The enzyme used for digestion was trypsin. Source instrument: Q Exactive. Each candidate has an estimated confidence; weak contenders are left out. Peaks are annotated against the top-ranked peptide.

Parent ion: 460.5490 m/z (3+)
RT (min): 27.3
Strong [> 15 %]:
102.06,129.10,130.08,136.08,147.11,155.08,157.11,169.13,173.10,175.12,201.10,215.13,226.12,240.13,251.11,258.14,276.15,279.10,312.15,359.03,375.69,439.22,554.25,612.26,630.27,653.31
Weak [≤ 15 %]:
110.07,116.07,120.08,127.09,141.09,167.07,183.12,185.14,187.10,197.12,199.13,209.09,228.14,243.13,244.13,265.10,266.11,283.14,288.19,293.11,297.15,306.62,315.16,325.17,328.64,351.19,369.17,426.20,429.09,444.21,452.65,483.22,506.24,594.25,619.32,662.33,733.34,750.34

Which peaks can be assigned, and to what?
y1 +K 147.11
y2 +E 276.15
y3 +Y 439.22
y4 +D 554.25
y5 +V 653.31
y6(2+) +P 375.69
b2 +DK 244.13
b3 +A 315.16
b4 +E 444.21
b6 +EG 630.27
y1-H2O 129.10
y2-H2O 258.14
y6-NH3 733.34
b2-H2O 226.12
b3-H2O 297.15
b4-H2O 426.20
b6-H2O 612.26
internal GPVD 369.17
immonium Y 136.08

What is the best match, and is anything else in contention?
1. DKAEEGPVDYEK, probability 99%

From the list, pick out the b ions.
b2, b3, b4 and b6.

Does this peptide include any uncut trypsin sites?
1 found, after K2.

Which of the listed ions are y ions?
y1, y2, y3, y4, y5 and y6.

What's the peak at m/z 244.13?
The peak at m/z 244.13 belongs to b2, i.e. the first 2 residues (DK), charge 1+.